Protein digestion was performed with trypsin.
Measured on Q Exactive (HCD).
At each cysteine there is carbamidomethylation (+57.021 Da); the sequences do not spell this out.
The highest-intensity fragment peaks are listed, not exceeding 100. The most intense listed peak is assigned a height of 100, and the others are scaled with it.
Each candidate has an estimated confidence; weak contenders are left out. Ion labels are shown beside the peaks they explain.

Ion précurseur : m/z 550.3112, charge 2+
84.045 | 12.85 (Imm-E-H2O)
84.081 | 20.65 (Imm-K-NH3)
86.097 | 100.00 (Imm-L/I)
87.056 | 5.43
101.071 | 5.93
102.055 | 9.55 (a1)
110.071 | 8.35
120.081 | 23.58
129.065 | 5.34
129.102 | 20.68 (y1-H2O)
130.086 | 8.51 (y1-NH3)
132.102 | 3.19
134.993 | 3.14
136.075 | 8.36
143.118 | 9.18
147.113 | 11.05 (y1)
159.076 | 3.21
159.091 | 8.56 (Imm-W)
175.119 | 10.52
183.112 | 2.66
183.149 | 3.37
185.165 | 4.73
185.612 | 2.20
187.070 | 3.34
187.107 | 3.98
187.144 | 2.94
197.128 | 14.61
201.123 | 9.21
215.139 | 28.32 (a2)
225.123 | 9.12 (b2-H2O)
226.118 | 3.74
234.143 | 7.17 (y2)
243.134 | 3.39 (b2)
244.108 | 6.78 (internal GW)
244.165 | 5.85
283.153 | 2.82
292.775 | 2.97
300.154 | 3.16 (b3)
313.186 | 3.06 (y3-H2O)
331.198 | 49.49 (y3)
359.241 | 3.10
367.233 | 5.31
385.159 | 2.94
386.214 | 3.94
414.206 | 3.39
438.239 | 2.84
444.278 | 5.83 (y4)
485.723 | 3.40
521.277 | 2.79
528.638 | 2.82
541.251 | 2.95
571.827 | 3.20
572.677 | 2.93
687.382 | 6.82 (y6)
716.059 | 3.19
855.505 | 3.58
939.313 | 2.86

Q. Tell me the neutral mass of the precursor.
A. Neutral mass = 2 × (m/z − 1.00728) = 1098.608 Da.

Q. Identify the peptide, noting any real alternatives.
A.
1) ELGLGWIPSK	99%